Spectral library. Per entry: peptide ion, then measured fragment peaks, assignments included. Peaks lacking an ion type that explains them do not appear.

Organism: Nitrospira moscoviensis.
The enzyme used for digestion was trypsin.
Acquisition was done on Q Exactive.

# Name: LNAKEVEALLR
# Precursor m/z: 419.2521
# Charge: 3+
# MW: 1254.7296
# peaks
(102.056,40) = E immonium|(158.093,39) = y1-NH3|(175.119,100) = y1|
(186.088,17) = NA internal|(200.139,23) = a2|(210.124,13) = b2-H2O|
(211.109,17) = b2-NH3|(228.136,18) = b2|(271.177,26) = a3|
(288.203,63) = y2|(401.287,42) = y3|(472.324,63) = y4|
(601.370,60) = y5|(700.434,59) = y6|(811.461,15) = y7-H2O|
(829.480,78) = y7|(957.566,17) = y8
Est. probability: 99%

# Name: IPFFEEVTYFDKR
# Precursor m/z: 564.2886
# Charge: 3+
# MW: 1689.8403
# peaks
(120.081,100) = F immonium|(136.076,44) = Y immonium|(173.129,8) = VT-CO internal|
(175.119,49) = y1|(183.149,9) = a2|(201.123,7) = VT internal|
(211.144,9) = b2|(217.134,27) = PF-CO internal|(245.130,21) = PF internal|
(277.119,10) = FE internal|(303.215,60) = y2|(311.138,17) = YF internal|
(392.198,7) = PFF internal|(401.218,8) = y3-NH3|(406.163,10) = FEE internal|
(521.242,8) = PFFE internal|(728.383,14) = y5|(829.422,22) = y6|
(928.486,8) = y7|(1186.584,7) = y9
Est. probability: 99%

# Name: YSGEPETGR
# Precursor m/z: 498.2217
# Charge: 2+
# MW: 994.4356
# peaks
(70.066,20) = P immonium|(74.060,33) = T immonium|(84.045,12) = E-H2O immonium|
(102.055,8) = E immonium|(136.075,100) = Y immonium|(158.092,8) = y1-NH3|
(175.118,25) = y1|(187.071,7) = GE internal|(223.106,32) = a2|
(227.101,4) = EP internal|(233.092,9) = b2-H2O|(251.102,13) = b2|
(280.144,15) = y5 2+|(290.112,15) = b3-H2O|(333.186,15) = y3|
(559.280,58) = y5|(745.347,22) = y7|(832.375,15) = y8
Est. probability: 99%